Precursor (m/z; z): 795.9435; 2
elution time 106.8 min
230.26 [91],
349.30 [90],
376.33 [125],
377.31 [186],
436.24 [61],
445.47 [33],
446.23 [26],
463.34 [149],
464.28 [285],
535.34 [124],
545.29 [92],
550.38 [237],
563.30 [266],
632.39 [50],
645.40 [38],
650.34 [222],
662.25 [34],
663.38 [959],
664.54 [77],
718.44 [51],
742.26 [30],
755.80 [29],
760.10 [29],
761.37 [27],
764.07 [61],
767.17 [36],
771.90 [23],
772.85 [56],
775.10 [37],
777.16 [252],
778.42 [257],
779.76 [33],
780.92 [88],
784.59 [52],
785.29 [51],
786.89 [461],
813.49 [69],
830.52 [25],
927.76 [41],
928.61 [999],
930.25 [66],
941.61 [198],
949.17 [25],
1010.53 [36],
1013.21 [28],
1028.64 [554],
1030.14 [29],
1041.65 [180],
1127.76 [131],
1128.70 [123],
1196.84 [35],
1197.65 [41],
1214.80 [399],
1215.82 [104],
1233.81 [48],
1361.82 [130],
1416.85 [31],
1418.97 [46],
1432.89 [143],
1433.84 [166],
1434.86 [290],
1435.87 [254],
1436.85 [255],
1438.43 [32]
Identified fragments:
  376.33 y1 +K(+229.16)
  463.34 y2 +S
  550.38 y3 +S
  663.38 y4 +L
  778.42 y5 +D
  941.61 y6 +Y
  1028.64 y7 +S
  1127.76 y8 +V
  1214.80 y9 +S
  377.31 b1 +(+229.16)-F
  464.28 b2 +S
  563.30 b3 +V
  650.34 b4 +S
  813.49 b5 +Y
  928.61 b6 +D
  1041.65 b7 +L
  445.47 y2-18
  645.40 y4-18
  761.37 y5-17
  1010.53 y7-18
  1196.84 y9-18
  545.29 b3-18
  632.39 b4-18
  349.30 a1
  436.24 a2
  535.34 a3
  786.89 precursor-18^2
  664.54 y4 M+1
What it could be:
  (+229.16)-FSVSYDLSSK(+229.16) (99%)
Formula: C67[13C]8H117N13[15N]2O22 | Theoretical neutral mass: 1589.8707 Da | Backbone bonds with an ion: 9 of 9 | Protein: ABC transporter F family member 1 (PAPYR_3329, A0ABQ8UQK7) | Stretches of unproven order: none

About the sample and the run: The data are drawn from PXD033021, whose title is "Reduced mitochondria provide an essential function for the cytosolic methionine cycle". Sample: Paratrimastix pyriformis. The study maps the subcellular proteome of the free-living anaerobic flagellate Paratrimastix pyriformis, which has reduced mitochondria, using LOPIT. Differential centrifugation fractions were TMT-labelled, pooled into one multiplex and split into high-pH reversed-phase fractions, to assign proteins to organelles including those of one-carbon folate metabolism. Sample conditions: material: cells; tmt channels: differential centrifugation subcellular fractions (LOPIT). The proteins were cleaved with trypsin. The instrument in this experiment was Orbitrap Fusion; ions were fragmented by CID. The fragment scans are low resolution (about ±0.5 m/z).